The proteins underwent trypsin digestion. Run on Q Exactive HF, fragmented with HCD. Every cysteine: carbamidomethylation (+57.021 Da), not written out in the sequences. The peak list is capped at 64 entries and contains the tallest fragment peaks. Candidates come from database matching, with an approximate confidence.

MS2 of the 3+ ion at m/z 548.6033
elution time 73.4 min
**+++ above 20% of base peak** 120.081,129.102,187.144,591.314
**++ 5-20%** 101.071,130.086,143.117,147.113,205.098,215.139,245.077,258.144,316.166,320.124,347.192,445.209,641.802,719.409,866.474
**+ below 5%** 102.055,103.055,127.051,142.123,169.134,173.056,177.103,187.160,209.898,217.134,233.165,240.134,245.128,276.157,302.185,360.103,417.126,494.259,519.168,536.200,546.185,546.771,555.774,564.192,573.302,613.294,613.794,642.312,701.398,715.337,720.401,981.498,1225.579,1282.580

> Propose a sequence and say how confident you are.
TLFGDEDFKPFAEK
Estimated probability: 99%
Runners-up: n/a

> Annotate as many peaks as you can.
* 187.14 = a2
* 120.08 = F immonium
* 591.31 = y5
* 129.10 = y1-H2O
* 215.14 = b2
* 147.11 = y1
* 320.12 = FGD internal
* 130.09 = y1-NH3
* 445.21 = PFAE internal
* 316.17 = PFA internal
* 719.41 = y6
* 347.19 = y3
* 866.47 = y7
* 245.08 = DE internal
* 641.80 = y11²⁺
* 258.14 = y2-H2O
* 205.10 = FG internal
* 981.50 = y8
* 573.30 = y5-H2O
* 245.13 = PF internal
* 173.06 = GD internal
* 360.10 = DED internal
* 177.10 = FG-CO internal
* 417.13 = GDED internal
* 715.34 = y12²⁺
* 102.06 = E immonium
* 276.16 = y2
* 494.26 = y4
* 546.77 = y9-H2O²⁺
* 217.13 = PF-CO internal
* 701.40 = y6-H2O
* 613.79 = y10²⁺ isotope
* 1225.58 = y10
* 613.29 = y10²⁺
* 1282.58 = y11
* 555.77 = y9²⁺

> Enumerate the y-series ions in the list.
y1, y2, y3, y4, y5, y6, y7, y8, y9, y10, y11 and y12.

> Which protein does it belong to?
Plant heme peroxidase family profile domain-containing protein (PHATRDRAFT_47395, B7G386), residues 288 to 301.

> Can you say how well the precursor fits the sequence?
Calculation gives m/z 548.6032, hence an error of +0.1 ppm.